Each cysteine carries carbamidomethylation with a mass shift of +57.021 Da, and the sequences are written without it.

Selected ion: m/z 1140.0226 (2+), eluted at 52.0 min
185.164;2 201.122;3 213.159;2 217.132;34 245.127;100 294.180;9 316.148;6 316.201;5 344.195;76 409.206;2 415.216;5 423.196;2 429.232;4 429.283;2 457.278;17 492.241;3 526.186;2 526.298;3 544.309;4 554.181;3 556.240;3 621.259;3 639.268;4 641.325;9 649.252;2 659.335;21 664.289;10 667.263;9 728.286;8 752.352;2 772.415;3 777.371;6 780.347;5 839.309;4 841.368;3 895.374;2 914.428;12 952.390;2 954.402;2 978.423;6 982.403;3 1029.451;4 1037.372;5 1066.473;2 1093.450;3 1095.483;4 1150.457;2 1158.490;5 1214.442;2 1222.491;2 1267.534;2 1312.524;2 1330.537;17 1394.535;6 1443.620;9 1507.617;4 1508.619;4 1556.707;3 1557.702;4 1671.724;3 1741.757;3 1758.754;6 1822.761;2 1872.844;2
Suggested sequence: (+26)-FAVLSDILGDEDHLGDM(ox)DFK
Estimated confidence: 90%
PTMs: an acetaldehyde adduct on the N-terminus and oxidation on M17; Explained intensity: 85%; Measured neutral mass: 2278.031 Da
Peaks accounted for:
185.164	int. VL-CO
201.122	int. LS
213.159	int. VL
217.132	a2+
245.127	b2+
294.180	y2+
316.148	int. LSD
316.201	a3+
344.195	b3+
409.206	y3+
415.216	int. VLSD
423.196	int. DHLG
429.232	int. LSDI
429.283	a4+
457.278	b4+
492.241	y4-CH4SO+
526.298	b5-H2O+
544.309	b5+
556.240	y4+
641.325	b6-H2O+
659.335	b6+
664.289	y6-CH4SO+
728.286	y6+
772.415	b7+
777.371	y7-CH4SO+
841.368	y7+
914.428	y8-CH4SO+
978.423	y8+
1029.451	y9-CH4SO+
1093.450	y9+
1158.490	y10-CH4SO+
1222.491	y10+
1330.537	y12-CH4SO+
1394.535	y12+
1443.620	y13-CH4SO+
1507.617	y13+
1508.619	y13+ isotope
1556.707	y14-CH4SO+
1557.702	y14-CH4SO+ isotope
1822.761	y16+

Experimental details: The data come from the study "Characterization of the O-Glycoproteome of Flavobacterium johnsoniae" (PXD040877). Biological source: Flavobacterium johnsoniae UW101. Protease used: trypsin. Data were collected on Orbitrap Fusion Lumos.